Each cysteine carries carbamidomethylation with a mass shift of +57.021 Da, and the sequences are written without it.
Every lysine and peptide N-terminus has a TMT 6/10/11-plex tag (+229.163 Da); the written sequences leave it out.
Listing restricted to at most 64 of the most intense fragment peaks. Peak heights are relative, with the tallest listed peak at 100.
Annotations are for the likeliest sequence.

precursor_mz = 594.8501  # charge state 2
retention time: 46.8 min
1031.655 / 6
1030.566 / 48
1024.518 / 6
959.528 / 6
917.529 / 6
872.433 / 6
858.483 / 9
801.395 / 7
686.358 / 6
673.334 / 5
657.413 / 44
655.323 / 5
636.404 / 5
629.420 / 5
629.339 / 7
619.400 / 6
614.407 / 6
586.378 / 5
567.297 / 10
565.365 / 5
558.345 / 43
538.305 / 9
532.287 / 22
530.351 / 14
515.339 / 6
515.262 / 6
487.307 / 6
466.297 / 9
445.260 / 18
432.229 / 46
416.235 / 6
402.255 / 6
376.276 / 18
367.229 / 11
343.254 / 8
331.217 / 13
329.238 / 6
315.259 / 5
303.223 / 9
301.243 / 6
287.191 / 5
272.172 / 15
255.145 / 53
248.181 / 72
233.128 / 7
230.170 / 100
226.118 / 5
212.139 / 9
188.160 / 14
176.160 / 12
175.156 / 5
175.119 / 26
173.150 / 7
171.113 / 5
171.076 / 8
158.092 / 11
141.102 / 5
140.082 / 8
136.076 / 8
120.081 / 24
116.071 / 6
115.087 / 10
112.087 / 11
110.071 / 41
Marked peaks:
112.087  immonium R-NH3
136.076  immonium Y
158.092  y1-NH3
175.119  y1
230.170  intact tag
255.145  y2-NH3
272.172  y2
303.223  a1
331.217  b1
445.260  b2
515.262  y4-NH3
530.351  a3
532.287  y4
558.345  b3
629.420  a4
657.413  b4
858.483  y7
917.529  b6
Proposed sequence: TNLVPYPR (0.99)
Elemental formula: C52[13C]4H90N13[15N]O14 | Error: -0.8 ppm | Matched intensity: 44% | Bond coverage: 6 of 7 | Order not shown by the fragments: P5-Y6

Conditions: Sampled organism(s): Oreochromis niloticus niloticus. Sample conditions: fraction: 10. Digestion of the proteins employed trypsin. Note that the data were acquired on Q Exactive with HCD fragmentation.